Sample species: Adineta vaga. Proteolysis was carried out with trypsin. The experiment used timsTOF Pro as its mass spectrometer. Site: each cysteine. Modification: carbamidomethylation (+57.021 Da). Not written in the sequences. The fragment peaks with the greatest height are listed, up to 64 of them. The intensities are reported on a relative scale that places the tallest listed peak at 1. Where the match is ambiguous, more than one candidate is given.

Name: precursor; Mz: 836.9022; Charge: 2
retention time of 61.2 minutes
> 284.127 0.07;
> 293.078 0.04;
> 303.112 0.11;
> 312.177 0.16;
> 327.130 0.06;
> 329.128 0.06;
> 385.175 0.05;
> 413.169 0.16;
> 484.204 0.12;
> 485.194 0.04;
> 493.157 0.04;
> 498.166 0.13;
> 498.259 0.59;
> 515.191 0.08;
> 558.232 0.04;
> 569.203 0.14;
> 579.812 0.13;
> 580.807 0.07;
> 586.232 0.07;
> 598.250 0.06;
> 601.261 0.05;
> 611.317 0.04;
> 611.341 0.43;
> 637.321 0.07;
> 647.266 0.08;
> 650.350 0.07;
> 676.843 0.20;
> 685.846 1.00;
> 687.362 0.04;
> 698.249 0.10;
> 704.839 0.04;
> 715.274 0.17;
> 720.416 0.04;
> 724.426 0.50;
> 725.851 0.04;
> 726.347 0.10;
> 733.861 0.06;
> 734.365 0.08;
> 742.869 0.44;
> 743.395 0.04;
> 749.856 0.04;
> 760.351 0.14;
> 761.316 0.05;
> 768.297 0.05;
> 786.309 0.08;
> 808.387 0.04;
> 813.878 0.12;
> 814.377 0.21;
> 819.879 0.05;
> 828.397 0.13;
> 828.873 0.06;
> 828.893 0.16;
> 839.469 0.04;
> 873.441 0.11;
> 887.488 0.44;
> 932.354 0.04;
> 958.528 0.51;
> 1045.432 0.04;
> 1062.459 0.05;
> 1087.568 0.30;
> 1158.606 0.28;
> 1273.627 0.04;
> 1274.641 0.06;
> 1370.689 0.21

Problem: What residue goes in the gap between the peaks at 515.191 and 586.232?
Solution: The two peaks differ by 71.041; this matches alanine (A), residue mass 71.037.

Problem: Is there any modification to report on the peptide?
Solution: No, none.

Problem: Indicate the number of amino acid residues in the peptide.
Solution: It has 14 residues.

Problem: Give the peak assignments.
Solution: 312.177 y(2); 498.259 y(3); 611.341 y(4); 724.426 y(5); 887.488 y(6); 958.528 y(7); 1087.568 y(8); 1158.606 y(9); 579.812 y(9)^2; 1273.627 y(10); 637.321 y(10)^2; 1370.689 y(11); 685.846 y(11)^2; 742.869 y(12)^2; 808.387 y(13)^2; 303.112 b(3); 515.191 b(5); 586.232 b(6); 715.274 b(7); 786.309 b(8); 1062.459 b(10); 676.843 y(11)-18^2; 733.861 y(12)-18^2; 734.365 y(12)-17^2; 498.166 b(5)-17; 569.203 b(6)-17; 698.249 b(7)-17; 768.297 b(8)-18; 932.354 b(9)-17; 1045.432 b(10)-17; 558.232 a(6); 828.397 parent-17^2; 284.127 PDA internal; 327.130 NPD internal; 413.169 PDAE internal; 484.204 PDAEA internal; 647.266 PDAEAY internal; 828.893 parent-17^2 13C; 1274.641 y(10) 13C

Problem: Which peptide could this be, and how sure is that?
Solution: GMNPDAEAYLIWHR 0.99

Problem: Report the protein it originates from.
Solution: Uncharacterized protein (EDS130_LOCUS4872, A0A813SXZ7, Adineta ricciae), residues 182 to 195 (not unique: other genes encoding it, 10).

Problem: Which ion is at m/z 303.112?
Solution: Peak at m/z 303.112, assigned b(3): the first 3 residues (GMN), charge 1+.

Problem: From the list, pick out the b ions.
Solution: b3, b5, b6, b7, b8 and b10.